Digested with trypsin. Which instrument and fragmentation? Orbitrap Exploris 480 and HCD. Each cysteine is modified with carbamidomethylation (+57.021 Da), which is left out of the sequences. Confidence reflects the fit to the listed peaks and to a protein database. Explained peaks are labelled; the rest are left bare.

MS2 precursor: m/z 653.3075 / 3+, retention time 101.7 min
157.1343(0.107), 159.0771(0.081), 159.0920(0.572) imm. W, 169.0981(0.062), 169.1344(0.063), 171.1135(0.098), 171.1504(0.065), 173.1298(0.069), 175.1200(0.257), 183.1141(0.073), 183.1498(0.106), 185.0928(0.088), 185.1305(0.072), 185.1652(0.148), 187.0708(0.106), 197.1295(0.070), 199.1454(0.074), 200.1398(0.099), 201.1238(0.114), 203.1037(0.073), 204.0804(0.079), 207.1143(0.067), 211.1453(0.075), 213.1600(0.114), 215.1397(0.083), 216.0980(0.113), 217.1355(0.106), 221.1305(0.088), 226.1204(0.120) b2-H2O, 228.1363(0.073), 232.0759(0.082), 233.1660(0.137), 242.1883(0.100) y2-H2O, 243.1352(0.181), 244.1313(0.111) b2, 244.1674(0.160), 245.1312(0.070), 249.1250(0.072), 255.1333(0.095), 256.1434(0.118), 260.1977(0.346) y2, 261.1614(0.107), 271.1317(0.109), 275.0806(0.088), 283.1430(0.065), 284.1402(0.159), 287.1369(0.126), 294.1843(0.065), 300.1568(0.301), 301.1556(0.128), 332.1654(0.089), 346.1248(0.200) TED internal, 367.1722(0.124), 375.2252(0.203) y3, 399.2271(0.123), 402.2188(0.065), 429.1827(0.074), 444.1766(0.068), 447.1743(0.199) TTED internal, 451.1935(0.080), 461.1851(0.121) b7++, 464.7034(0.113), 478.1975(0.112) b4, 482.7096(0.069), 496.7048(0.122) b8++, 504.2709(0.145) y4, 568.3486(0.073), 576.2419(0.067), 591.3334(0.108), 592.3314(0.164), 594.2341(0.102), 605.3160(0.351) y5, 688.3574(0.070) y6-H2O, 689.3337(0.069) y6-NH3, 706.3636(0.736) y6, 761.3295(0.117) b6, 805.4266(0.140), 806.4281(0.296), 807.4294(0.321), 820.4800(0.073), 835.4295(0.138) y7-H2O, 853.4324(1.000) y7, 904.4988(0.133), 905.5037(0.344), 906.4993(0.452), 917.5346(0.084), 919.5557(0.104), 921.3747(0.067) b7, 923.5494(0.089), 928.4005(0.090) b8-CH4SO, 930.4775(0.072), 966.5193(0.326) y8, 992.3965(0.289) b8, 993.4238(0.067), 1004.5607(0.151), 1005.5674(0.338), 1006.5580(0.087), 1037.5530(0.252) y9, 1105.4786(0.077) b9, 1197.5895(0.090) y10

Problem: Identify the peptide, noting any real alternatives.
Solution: DKM[+15.9949]SPWCALFTTEDLK, secure